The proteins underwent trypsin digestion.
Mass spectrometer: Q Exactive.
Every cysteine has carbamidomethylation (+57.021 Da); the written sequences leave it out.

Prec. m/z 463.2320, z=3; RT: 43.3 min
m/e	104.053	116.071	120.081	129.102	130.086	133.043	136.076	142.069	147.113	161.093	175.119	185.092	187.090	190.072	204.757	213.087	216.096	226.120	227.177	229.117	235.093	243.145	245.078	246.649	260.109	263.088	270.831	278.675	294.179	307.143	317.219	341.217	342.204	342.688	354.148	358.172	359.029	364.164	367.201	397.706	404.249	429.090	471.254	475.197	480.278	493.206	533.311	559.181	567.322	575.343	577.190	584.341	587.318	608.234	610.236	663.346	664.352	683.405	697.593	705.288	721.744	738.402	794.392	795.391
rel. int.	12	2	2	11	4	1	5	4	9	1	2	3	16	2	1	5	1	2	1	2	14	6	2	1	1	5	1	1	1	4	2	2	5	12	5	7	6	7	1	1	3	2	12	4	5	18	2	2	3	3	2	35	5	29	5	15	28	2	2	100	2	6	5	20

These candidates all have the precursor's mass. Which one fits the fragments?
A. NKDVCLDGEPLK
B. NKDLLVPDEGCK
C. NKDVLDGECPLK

B fits best. b and y ions matched: 3 for A, 12 for B and 3 for C.

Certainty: confident, 99%
Annotation:
| m/z | ion |
|---|---|
| 129.102 | y1-H2O+ |
| 130.086 | y1-NH3+ |
| 133.043 | immonium C(cam) |
| 147.113 | y1+ |
| 185.092 | int. PD-CO |
| 213.087 | int. PD |
| 226.120 | b2-NH3+ |
| 227.177 | int. LL |
| 229.117 | int. DL |
| 243.145 | b2+ |
| 245.078 | int. DE |
| 307.143 | y2+ |
| 342.204 | b6++ |
| 358.172 | b3+ |
| 364.164 | y3+ |
| 471.254 | b4+ |
| 475.197 | y4-H2O+ |
| 493.206 | y4+ |
| 559.181 | int. PDEGC |
| 584.341 | b5+ |
| 608.234 | y5+ |
| 683.405 | b6+ |
| 705.288 | y6+ |